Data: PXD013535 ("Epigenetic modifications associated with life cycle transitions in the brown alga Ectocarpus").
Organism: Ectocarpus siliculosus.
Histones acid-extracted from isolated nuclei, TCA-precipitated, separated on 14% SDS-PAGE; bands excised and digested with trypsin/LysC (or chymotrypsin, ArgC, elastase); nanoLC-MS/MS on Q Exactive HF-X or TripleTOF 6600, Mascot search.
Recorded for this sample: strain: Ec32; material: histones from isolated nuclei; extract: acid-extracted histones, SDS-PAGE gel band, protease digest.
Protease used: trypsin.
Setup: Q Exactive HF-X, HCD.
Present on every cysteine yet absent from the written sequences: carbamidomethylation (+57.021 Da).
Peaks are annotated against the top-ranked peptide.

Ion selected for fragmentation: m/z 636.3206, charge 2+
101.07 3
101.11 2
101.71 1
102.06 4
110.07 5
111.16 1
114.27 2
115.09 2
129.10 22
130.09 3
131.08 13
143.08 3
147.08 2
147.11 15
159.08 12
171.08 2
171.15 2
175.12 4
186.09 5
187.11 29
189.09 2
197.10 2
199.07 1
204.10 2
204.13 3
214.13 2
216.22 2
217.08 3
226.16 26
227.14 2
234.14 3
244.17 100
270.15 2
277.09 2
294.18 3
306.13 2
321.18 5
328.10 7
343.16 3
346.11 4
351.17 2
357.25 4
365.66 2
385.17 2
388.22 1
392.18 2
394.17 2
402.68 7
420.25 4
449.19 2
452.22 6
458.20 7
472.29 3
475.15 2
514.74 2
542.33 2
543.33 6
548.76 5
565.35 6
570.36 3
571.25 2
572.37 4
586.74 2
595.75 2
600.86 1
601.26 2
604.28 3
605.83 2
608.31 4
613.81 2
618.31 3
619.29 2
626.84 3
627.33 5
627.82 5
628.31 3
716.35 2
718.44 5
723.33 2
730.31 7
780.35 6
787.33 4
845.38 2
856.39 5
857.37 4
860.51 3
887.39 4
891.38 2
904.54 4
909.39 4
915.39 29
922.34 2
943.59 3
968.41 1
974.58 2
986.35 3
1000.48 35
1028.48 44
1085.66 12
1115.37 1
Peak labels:
mz,ion
244.17,y2
1028.48,b11
1000.48,a11
915.39,b10
226.16,y2-H2O
129.10,y1-H2O
147.11,y1
730.31,b8
458.20,b10++
357.25,y3
102.06,immonium E
787.33,b9
887.39,a10
101.07,immonium Q
130.09,y1-NH3
365.66,b8++
385.17,b9-H2O++
101.11,immonium K
449.19,b10-H2O++
542.33,y5
394.17,b9++
601.26,b7
514.74,b11++
197.10,b2-NH3
214.13,b2
227.14,y2-NH3
Peptide matches:
- GREGGGSEGQIPK	99%
Modifications: none
Formula: C51H86N18O20
Monoisotopic mass: 1270.6266 Da
Mass error: +0.1 ppm
Share of listed intensity explained: 54%
Bonds covered: 7 of 12
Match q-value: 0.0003
Protein match: pyridoxal 5'-phosphate synthase (glutamine hydrolyzing) (Esi_0185_0038, D7FP46)
Taxon: Ectocarpus siliculosus
Order taken from the database: G1-R2, E3-S7
Probably co-isolated: ESM(ox)EGDGVTM(ox)GK [z=2] - y2 204.13, b2 217.08, y3 351.17, y4 452.22, y6 608.31, y8 780.35, y9 909.39